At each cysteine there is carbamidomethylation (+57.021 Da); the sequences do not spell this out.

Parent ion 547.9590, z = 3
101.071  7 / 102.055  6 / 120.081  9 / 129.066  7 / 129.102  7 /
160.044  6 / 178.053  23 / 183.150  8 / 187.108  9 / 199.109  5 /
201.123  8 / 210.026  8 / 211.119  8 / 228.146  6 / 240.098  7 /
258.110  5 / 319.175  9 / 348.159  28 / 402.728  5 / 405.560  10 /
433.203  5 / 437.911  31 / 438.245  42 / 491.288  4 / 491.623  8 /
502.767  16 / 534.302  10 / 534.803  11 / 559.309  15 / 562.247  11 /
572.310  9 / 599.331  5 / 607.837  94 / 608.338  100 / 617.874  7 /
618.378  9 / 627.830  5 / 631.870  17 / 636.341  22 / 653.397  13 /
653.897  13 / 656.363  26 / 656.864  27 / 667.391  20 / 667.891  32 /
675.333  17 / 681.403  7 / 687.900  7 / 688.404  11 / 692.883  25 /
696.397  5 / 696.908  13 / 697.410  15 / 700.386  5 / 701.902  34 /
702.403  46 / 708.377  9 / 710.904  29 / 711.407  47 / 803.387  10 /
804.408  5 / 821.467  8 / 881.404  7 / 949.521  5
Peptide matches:
* EQIQRALQLEEER (90%)
Theoretical neutral mass: 1640.8482 Da
Explained intensity: 16%
Backbone bonds with an ion: 7 of 12
From protein: Ezrin (EZR, P15311)
Residues: 367-379
Organism: Homo sapiens
Termini: one end was not made by the enzyme
Annotated peaks:
101.071  7 imm(Q) / 102.055  6 a1 / 120.081  9 ? / 129.066  7 ? / 129.102  7 ? /
160.044  6 ? / 178.053  23 ? / 183.150  8 ? / 187.108  9 ? / 199.109  5 ? /
201.123  8 ? / 210.026  8 ? / 211.119  8 ? / 228.146  6 ? / 240.098  7 b2-H2O /
258.110  5 b2 / 319.175  9 b5-H2O++ / 348.159  28 ? / 402.728  5 ? / 405.560  10 ? /
433.203  5 y3 / 437.911  31 ? / 438.245  42 ? / 491.288  4 ? / 491.623  8 ? /
502.767  16 ? / 534.302  10 ? / 534.803  11 ? / 559.309  15 ? / 562.247  11 y4 /
572.310  9 y9++ / 599.331  5 ? / 607.837  94 ? / 608.338  100 ? / 617.874  7 ? /
618.378  9 ? / 627.830  5 y10-NH3++ / 631.870  17 ? / 636.341  22 y10++ / 653.397  13 ? /
653.897  13 ? / 656.363  26 ? / 656.864  27 ? / 667.391  20 ? / 667.891  32 ? /
675.333  17 y5 / 681.403  7 ? / 687.900  7 ? / 688.404  11 ? / 692.883  25 y11++ /
696.397  5 ? / 696.908  13 ? / 697.410  15 ? / 700.386  5 ? / 701.902  34 ? /
702.403  46 ? / 708.377  9 b6-H2O / 710.904  29 ? / 711.407  47 ? / 803.387  10 y6 /
804.408  5 ? / 821.467  8 b7-H2O / 881.404  7 ? / 949.521  5 b8-H2O

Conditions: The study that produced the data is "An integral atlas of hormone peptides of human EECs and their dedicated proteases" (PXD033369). Organism of origin: Homo sapiens. Conditions of this sample: genotype: PCSK1 and PCSK2 double knockout. enzyme=trypsin. For these measurements the instrument was Orbitrap Exploris 480.